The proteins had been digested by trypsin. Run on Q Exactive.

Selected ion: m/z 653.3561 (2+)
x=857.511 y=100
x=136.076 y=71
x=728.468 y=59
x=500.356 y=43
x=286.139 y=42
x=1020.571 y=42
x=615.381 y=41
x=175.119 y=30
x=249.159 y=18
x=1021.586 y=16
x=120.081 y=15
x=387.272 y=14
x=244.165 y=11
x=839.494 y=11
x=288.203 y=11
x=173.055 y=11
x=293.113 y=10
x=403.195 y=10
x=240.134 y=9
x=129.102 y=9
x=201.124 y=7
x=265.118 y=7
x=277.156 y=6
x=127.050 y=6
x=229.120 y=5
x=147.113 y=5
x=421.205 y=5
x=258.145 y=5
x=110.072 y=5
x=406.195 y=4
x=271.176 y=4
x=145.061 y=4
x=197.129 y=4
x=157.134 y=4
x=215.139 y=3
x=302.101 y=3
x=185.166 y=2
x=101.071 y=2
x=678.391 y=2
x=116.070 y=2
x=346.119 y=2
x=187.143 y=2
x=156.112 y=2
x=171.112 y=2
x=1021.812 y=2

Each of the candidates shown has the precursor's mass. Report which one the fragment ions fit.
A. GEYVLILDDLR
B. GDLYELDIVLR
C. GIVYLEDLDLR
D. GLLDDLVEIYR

B - GDLYELDIVLR.

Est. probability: 99%
Ion assignments:
ion	m/z
y_1	175.119
y_2	288.203
y_3	387.272
y_4	500.356
y_5	615.381
y_6	728.468
y_7	857.511
y_8	1020.571
b_2	173.055
b_3	286.139
y_2-17	271.176
y_7-18	839.494
a_2	145.061
a_3	258.145
internal-DL-28	201.124
internal-DL	229.120
internal-LY-28	249.159
internal-YE-28	265.118
internal-LY	277.156
internal-YE	293.113
internal-LYE	406.195
imm(Y)	136.076